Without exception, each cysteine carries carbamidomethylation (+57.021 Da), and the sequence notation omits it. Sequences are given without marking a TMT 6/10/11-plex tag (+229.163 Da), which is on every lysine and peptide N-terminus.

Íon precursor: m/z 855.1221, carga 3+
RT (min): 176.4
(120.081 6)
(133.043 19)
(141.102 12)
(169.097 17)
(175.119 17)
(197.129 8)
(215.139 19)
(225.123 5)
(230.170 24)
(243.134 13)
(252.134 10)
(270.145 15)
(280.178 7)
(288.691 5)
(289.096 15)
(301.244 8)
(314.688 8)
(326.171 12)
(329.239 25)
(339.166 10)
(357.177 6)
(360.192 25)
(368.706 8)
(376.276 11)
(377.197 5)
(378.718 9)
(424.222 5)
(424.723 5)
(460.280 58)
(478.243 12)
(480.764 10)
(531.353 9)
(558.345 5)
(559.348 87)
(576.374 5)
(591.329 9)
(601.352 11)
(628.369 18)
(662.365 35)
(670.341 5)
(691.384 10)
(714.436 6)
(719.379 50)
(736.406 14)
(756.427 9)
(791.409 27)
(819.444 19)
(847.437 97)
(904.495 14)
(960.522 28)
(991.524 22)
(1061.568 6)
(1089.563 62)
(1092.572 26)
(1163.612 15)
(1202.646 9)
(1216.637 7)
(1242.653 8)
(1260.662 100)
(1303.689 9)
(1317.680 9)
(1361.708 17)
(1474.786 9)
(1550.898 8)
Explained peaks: 133.043 = imm. C(cam), 141.102 = int PA-CO, 169.097 = int PA, 175.119 = y1, 197.129 = int IT-H2O, 215.139 = int IT, 225.123 = int LE-H2O, 230.170 = intact tag, 243.134 = int LE, 252.134 = int TPA-H2O, 270.145 = int TPA, 289.096 = int CQ, 301.244 = a1, 329.239 = b1, 357.177 = int PATS, 377.197 = y3, 460.280 = b2, 478.243 = y4, 531.353 = a3, 559.348 = b3, 591.329 = y5, 662.365 = y6, 691.384 = a4, 719.379 = b4, 791.409 = y7, 819.444 = a5, 847.437 = b5, 904.495 = y8, 960.522 = b6, 991.524 = y9, 1061.568 = a7, 1089.563 = b7, 1092.572 = y10, 1163.612 = y11, 1202.646 = b8, 1242.653 = y12-H2O, 1260.662 = y12, 1303.689 = b9, 1361.708 = y13, 1474.786 = y14
Proposed sequence: VMVCQLEITPATSLEALTMAR
Estimated probability: 99%
Mods: only the fixed ones
Elemental formula: C107[13C]4H192N27[15N]O34S3
Error: +0.9 ppm
Backbone bonds with an ion: 19 of 20
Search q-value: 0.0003
Measured neutral mass: 2562.344 Da

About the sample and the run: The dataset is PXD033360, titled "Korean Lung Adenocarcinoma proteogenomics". The analysed material came from Homo sapiens. The sample: material: lung tissue; clinical group: never-smoker lung adenocarcinoma without EGFR or ALK alteration; extract: tryptic peptides, high-pH reversed-phase fraction, global proteome; fraction: 11. Protease used: trypsin. Recorded with HCD fragmentation (instrument: Q Exactive).